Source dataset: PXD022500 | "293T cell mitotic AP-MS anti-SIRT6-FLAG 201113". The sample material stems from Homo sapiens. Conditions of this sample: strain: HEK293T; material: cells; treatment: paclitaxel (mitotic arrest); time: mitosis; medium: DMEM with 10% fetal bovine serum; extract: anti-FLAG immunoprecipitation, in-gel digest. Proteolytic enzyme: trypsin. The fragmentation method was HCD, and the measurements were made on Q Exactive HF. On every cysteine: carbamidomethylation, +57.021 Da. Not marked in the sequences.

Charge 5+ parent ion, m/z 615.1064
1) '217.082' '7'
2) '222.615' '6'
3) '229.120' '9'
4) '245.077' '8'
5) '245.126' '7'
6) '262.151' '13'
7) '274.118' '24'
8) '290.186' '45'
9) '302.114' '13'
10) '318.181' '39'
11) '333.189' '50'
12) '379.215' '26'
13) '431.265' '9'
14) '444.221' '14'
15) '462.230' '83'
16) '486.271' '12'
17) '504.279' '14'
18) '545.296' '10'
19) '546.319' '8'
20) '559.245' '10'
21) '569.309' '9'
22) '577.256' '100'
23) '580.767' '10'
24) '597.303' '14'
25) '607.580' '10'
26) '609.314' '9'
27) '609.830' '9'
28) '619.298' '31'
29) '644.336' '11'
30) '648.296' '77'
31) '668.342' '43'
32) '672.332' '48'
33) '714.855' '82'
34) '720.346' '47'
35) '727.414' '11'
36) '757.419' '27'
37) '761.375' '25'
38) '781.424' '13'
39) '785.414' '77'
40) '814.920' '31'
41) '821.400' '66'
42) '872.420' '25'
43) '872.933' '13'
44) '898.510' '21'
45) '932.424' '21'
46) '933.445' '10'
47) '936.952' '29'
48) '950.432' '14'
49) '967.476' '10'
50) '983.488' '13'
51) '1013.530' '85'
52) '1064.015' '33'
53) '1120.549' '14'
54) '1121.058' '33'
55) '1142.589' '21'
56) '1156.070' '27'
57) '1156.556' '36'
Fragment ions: 217.08 [internal DT] | 222.62 [y4-H2O^2+] | 229.12 [internal LD] | 245.08 [internal ED] | 245.13 [y2-NH3] | 262.15 [y2] | 274.12 [internal DW-CO] | 302.11 [internal DW] | 333.19 [y3] | 444.22 [y4-H2O] | 462.23 [y4] | 486.27 [internal LRDT] | 559.25 [y5-H2O] | 577.26 [y5] | 597.30 [internal PDRDL] | 644.34 [a6] | 648.30 [y6] | 668.34 [internal PDRDLA] | 672.33 [b6] | 714.86 [y13^2+] | 757.42 [a7] | 761.38 [y7] | 785.41 [b7] | 814.92 [y15^2+] | 872.42 [y16^2+] | 898.51 [b8] | 936.95 [y17^2+] | 1013.53 [b9] | 1064.02 [b18^2+] | 1120.55 [b19^2+] | 1121.06 [b19^2+ isotope] | 1156.07 [b20^2+]
Potential peptides:
- GELRDTILDWEDSLPDRDLALADEASR (0.99)
Elemental formula: C130H207N37O49
Backbone bonds with an ion: 16 of 26
Protein match: NAD-dependent protein deacylase sirtuin-6 (SIRT6, Q8N6T7)
Position in protein: 179-205
Protein's organism: Homo sapiens
Neutral mass: 3070.496 Da